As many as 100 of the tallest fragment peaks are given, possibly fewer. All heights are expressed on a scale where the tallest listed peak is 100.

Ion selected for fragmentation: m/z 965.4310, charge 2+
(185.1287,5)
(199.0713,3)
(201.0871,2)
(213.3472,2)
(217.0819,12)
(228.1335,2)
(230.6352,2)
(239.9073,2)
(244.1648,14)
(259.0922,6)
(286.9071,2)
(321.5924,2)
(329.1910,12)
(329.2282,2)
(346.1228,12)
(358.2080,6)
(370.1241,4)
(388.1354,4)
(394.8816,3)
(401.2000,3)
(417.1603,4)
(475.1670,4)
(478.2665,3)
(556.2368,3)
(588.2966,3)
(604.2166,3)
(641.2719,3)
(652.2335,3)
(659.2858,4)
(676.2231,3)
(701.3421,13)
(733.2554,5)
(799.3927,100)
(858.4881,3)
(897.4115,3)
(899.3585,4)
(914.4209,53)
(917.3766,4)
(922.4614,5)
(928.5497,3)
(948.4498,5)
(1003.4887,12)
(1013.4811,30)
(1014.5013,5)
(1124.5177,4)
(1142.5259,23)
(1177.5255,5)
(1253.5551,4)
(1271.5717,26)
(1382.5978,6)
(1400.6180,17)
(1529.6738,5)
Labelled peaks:
ion	m/z
y2 +PK	244.1648
y3 +N	358.2080
y5 +TQ[+0.9840]	588.2966
y7 +PN	799.3927
y8 +D	914.4209
y9 +V	1013.4811
y10 +E	1142.5259
y11 +E	1271.5717
y12 +E	1400.6180
y13 +E	1529.6738
b2 +AI	185.1287
b4 +SE	401.2000
b6 +EE	659.2858
b8 +EE	917.3766
y10-H2O	1124.5177
y11-H2O	1253.5551
y12-H2O	1382.5978
b6-H2O	641.2719
b8-H2O	899.3585
SE-H2O internal	199.0713
SE internal	217.0819
EE internal	259.0922
SEE internal	346.1228
EEE-H2O internal	370.1241
EEE internal	388.1354
SEEE internal	475.1670
PNTQ[+0.9840]N internal	556.2368
Best hit: AISEEEEEVDPNTQ[+0.9840]NPK
How sure: fairly confident, 95%
Mods: deamidation on Q14
Elemental formula: C79H124N20O36
Calculated mass: 1928.8487 Da
Matched intensity: 77%
Bond coverage: 11 of 16
Protein match: Huntingtin (HTT, P42858)
Location: 2338-2354
Organism: Homo sapiens
Order not shown by the fragments: A1-I2, S3-E4, P11-N12, T13-Q14, P16-K17

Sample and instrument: Species of origin: Homo sapiens. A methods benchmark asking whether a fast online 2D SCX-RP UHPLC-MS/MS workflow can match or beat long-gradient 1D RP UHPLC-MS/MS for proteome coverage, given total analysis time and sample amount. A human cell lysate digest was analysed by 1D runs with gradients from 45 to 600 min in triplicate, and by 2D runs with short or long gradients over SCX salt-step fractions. The sample: run type: fraction series; material: cell lysate tryptic digest; method: 2D SCX-RP UHPLC-MS/MS, long gradients; fraction: SCX 10 mM salt step. Enzyme: trypsin. For these spectra the fragmentation method was HCD.